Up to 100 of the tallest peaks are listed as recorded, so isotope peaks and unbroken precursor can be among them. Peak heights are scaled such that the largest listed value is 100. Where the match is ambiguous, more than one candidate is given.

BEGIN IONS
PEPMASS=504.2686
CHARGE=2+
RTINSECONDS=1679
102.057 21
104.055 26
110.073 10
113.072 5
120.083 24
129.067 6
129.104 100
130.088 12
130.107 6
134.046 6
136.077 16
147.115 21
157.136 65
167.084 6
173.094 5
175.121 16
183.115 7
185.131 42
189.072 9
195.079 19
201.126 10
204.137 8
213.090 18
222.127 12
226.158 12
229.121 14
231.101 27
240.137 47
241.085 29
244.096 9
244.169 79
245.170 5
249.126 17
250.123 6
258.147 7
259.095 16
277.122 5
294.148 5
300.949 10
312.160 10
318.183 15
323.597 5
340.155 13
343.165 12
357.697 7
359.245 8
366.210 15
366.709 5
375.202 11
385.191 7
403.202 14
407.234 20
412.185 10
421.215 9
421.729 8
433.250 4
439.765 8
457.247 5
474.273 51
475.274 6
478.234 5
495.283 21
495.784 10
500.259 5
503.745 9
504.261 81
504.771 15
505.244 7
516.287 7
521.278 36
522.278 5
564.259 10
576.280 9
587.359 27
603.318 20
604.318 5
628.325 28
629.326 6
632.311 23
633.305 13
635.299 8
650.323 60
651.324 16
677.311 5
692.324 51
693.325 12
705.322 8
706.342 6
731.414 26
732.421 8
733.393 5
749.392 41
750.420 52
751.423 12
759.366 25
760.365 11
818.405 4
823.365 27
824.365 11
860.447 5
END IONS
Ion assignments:
| m/z | ion |
|---|---|
| 175.121 | y(1) |
| 359.245 | y(3) |
| 474.273 | y(4) |
| 603.318 | y(5) |
| 731.414 | y(6) |
| 366.210 | y(6) 2+ |
| 277.122 | b(2) |
| 457.247 | y(4)-NH3 |
| 357.697 | y(6)-NH3 2+ |
| 421.729 | y(7)-H2O 2+ |
| 249.126 | a(2) |
| 102.057 | imm. E |
| 120.083 | imm. F |
| 366.709 | y(6) 2+ 13C |
| 475.274 | y(4) 13C |
| 604.318 | y(5) 13C |
| 732.421 | y(6) 13C |
Plausible peptides: {"FEKEDALR": "90%"}
Modified residues: none
Chemical formula: C44H70N12O15
Calculated monoisotopic mass: 1006.5084 Da
Bonds covered: 5 of 7
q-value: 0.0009
Stretches of unproven order: F1-E2, A6-L7

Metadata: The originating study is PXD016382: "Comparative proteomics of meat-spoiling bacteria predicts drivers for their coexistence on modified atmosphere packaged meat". The sample: material: bacterial cells; medium: meat simulation medium; time: exponential growth phase. Protease: trypsin. The instrument in this experiment was Q Exactive HF-X; ions were fragmented by HCD.